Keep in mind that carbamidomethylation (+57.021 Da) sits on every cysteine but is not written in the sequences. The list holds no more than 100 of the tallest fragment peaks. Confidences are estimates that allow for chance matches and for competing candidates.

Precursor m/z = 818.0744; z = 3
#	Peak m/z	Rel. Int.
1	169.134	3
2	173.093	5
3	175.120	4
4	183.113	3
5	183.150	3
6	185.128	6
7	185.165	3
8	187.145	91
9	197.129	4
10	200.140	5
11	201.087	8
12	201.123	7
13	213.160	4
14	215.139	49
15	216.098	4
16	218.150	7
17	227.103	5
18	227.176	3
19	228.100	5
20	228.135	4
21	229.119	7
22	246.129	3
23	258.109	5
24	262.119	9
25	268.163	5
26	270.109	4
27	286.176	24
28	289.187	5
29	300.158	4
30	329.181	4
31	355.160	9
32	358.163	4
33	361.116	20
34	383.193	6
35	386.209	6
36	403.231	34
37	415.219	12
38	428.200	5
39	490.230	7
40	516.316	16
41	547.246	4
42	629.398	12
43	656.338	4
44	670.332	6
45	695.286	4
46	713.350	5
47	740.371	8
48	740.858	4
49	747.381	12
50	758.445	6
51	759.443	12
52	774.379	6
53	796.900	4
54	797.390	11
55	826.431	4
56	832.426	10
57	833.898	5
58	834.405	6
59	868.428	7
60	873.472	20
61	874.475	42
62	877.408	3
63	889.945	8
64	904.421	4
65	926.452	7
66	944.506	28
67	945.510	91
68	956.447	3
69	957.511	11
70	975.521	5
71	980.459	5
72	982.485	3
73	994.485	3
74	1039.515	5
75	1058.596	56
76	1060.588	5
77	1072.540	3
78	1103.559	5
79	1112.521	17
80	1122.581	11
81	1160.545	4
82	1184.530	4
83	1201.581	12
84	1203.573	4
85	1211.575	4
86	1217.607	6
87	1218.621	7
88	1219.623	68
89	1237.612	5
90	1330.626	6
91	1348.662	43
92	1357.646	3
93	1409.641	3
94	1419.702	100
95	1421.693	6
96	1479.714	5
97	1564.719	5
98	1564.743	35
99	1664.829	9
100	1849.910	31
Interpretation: LDFNLADAINQDFLNTRTNEK 0.99
Modifications: none | Chemical formula: C106H166N30O37 | Monoisotopic mass: 2451.2030 Da | Mass error: -0.7 ppm | Cleavages seen: 11 of 20 | Taxon: Danio rerio
Peak annotations: 246.129 -> y4^2+; 975.521 -> y8; 1122.581 -> y9; 1237.612 -> y10; 1479.714 -> y12; 740.371 -> y12^2+; 796.900 -> y13^2+; 832.426 -> y14^2+; 889.945 -> y15^2+; 1849.910 -> y16; 229.119 -> b2; 490.230 -> b4; 1330.626 -> b12; 957.511 -> y8-18; 1219.623 -> y10-18; 1348.662 -> y11-17; 1103.559 -> y19-18^2+; 656.338 -> b6-18; 201.123 -> a2; 258.109 -> int(ADA); 300.158 -> int(LAD); 329.181 -> int(LNT)

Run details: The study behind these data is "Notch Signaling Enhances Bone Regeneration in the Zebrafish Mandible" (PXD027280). Species sampled: Danio rerio. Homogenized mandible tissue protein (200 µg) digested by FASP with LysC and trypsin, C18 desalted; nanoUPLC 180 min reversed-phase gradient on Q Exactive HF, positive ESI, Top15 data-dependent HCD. Experimental condition: material: regenerating mandible tissue. Digested with trypsin. Run on Q Exactive HF. Fragment m/z values are singly charged equivalents where a charge could be assigned, and as recorded otherwise.